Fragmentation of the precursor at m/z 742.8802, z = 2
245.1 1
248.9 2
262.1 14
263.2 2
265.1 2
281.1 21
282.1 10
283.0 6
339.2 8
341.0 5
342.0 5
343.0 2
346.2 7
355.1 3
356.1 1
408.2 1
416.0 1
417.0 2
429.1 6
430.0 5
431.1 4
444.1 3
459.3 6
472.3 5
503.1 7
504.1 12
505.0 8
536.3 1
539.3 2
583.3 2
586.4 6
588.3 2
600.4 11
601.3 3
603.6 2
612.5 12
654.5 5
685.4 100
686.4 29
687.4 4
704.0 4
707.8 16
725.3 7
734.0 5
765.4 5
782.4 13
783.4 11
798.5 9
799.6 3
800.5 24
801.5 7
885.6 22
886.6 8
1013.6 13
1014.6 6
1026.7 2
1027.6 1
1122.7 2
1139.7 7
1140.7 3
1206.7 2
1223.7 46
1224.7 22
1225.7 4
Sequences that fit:
  NM[Oxidation]PLQSIPEIGNR - very strong, 99%
Chemical formula: C62H105N19O21S
Theoretical neutral mass: 1483.7453 Da
Precursor mass error: +0.4 ppm
From protein: SWI/SNF chromatin-remodeling complex subunit SWI1 (SWI1, P09547)
Protein positions: 424-436
Species: Saccharomyces cerevisiae
Measured neutral mass: 1483.746 Da
Residues whose order the peaks leave open: N1-M2, P3-L4, G11-R13
Peak annotations:
- 346.2: y(3)
- 459.3: y(4)
- 588.3: y(5)
- 685.4: y(6)
- 798.5: y(7)
- 885.6: y(8)
- 1013.6: y(9)
- 1223.7: y(11)
- 612.5: y(11)^2+
- 262.1: b(2)
- 472.3: b(4)
- 600.4: b(5)
- 687.4: b(6)
- 800.5: b(7)
- 1139.7: b(10)
- 245.1: b(2)-NH3
- 342.0: b(3)-NH3
- 583.3: b(5)-NH3
- 782.4: b(7)-H2O
- 1122.7: b(10)-NH3
- 734.0: parent-H2O^2+
- 601.3: b(5) iso1
- 686.4: y(6) iso1
- 799.6: y(7) iso1
- 801.5: b(7) iso1
- 886.6: y(8) iso1
- 1014.6: y(9) iso1
- 1140.7: b(10) iso1
- 1224.7: y(11) iso1

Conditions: Sample species: Saccharomyces cerevisiae. Recorded for this sample: material: Snf2-GFP affinity purification; extract: GFP nanobody pull-down, in-gel trypsin digest. The proteins had been digested by trypsin. Instrument = Orbitrap Fusion. The fragment scans are low resolution (about ±0.5 m/z).